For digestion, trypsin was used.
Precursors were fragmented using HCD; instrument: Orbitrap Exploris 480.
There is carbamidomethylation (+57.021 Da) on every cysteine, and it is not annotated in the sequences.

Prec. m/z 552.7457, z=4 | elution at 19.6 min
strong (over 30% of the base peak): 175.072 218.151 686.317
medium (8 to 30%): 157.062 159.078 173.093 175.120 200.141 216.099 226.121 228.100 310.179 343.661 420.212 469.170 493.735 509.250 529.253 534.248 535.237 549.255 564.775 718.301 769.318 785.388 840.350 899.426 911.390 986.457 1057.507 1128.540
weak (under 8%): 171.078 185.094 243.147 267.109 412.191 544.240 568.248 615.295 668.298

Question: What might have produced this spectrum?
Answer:
1. SSANKDDM[Oxidation]NTAASNVHESDAK | 0.99

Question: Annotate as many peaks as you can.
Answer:
- 218.151: y2
- 686.317: y6
- 175.072: b2
- 986.457: y9
- 157.062: b2-18
- 228.100: b3-18
- 549.255: y5
- 529.253: y10(2+)
- 420.212: y4
- 1057.507: y10
- 469.170: internal HESD
- 785.388: y7
- 718.301: b7
- 564.775: y11(2+)
- 159.078: internal SA
- 200.141: y2-18
- 899.426: y8
- 493.735: y9(2+)
- 1128.540: y11
- 216.099: internal NT
- 173.093: internal TA
- 343.661: y6(2+)
- 243.147: internal NK
- 267.109: internal HE
- 615.295: y12(2+)
- 668.298: y6-18

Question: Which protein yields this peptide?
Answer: Egg protein 80 (E5EVW0), residues 293 to 313 (not unique: other genes encoding it, 1).

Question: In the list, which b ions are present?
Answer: b2 and b7.